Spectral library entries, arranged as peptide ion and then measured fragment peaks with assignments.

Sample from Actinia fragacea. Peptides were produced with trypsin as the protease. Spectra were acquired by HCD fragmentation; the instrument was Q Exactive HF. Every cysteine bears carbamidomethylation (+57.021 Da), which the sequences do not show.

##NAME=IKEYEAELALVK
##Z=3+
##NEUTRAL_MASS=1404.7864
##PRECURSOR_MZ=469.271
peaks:
102.056 | 832 "immonium E"
120.081 | 603
129.103 | 999 "y(1)-H2O"
130.050 | 123
130.087 | 304 "y(1)-NH3"
136.076 | 637 "immonium Y"
147.113 | 688 "y(1)"
157.134 | 155 "int. LA-CO"
173.093 | 121 "int. EA-CO"
185.129 | 371 "int. LA"
201.087 | 212 "int. EA"
215.085 | 243
215.139 | 124
219.150 | 360
240.135 | 116 "int. KE-H2O"
242.187 | 107 "b(2)"
244.166 | 258
246.182 | 655 "y(2)"
247.108 | 115
247.145 | 123
258.145 | 112 "int. KE"
265.119 | 125 "int. EY-CO"
275.103 | 111 "int. EY-H2O"
293.114 | 128 "int. EY"
298.213 | 303 "int. LAL"
314.172 | 215 "int. AEL"
359.266 | 359 "y(3)"
430.303 | 833 "y(4)"
449.203 | 138
482.261 | 140
543.387 | 685 "y(5)"
550.254 | 166 "int. KEYE"
621.287 | 120
654.419 | 136 "y(6)-H2O"
663.335 | 120 "b(5)"
672.430 | 349 "y(6)"
690.386 | 217
734.373 | 161 "b(6)"
743.466 | 250 "y(7)"
863.415 | 183 "b(7)"
END
Posterior probability: 0.99

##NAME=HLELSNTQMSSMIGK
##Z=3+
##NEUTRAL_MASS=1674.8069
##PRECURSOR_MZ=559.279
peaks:
101.072 | 279 "immonium Q"
104.054 | 429 "immonium M"
110.072 | 422 "immonium H"
120.081 | 249
129.103 | 999 "y(1)-H2O"
130.087 | 188 "y(1)-NH3"
147.113 | 383 "y(1)"
173.129 | 902 "int. LS-CO"
175.119 | 203
185.165 | 349
201.124 | 361 "int. LS"
204.135 | 615 "y(2)"
223.156 | 217 "a(2)"
230.114 | 133 "int. TQ"
240.135 | 348
251.151 | 450 "b(2)"
288.102 | 165 "int. MSS-H2O"
306.112 | 196 "int. MSS"
317.219 | 371 "y(3)"
355.162 | 146
362.182 | 178 "b(3)-H2O"
375.201 | 148
380.193 | 339 "b(3)"
389.199 | 204 "b(7)-H2O²⁺"
397.712 | 196
398.205 | 217 "b(7)²⁺"
485.251 | 298
493.278 | 370 "b(4)"
535.291 | 187 "y(5)"
562.299 | 246 "b(5)-H2O"
580.309 | 229 "b(5)"
598.336 | 268
622.323 | 531 "y(6)"
624.335 | 313
676.342 | 130 "b(6)-H2O"
694.352 | 302 "b(6)"
745.404 | 323
753.363 | 493 "y(7)"
860.430 | 544
906.481 | 186
END
Posterior probability: 0.99

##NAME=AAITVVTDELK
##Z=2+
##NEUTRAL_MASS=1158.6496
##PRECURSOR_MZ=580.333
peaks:
101.072 | 101
110.072 | 131
115.087 | 197 "a(2)"
120.081 | 304
129.103 | 406 "y(1)-H2O"
130.087 | 154 "y(1)-NH3"
136.076 | 233
143.082 | 265 "b(2)"
147.113 | 296 "y(1)"
159.092 | 247
173.129 | 494 "int. TV-CO"
175.119 | 109
185.165 | 173
187.145 | 196 "int. IT-CO"
197.129 | 214 "int. IT-H2O"
201.124 | 400 "int. TV"
210.034 | 105
211.144 | 107
215.140 | 337 "int. IT"
217.082 | 133 "int. TD"
226.120 | 99
229.119 | 104
244.166 | 102
245.078 | 217 "int. DE"
256.166 | 202 "b(3)"
260.197 | 205 "y(2)"
261.156 | 100
325.188 | 128
339.203 | 315 "b(4)-H2O"
346.125 | 134 "int. TDE"
357.214 | 189 "b(4)"
371.228 | 99 "y(3)-H2O"
445.193 | 150 "int. VTDE"
504.267 | 127 "y(4)"
605.314 | 428 "y(5)"
704.383 | 899 "y(6)"
803.452 | 617 "y(7)"
904.499 | 999 "y(8)"
959.552 | 216
1017.580 | 135 "y(9)"
END
Posterior probability: 0.99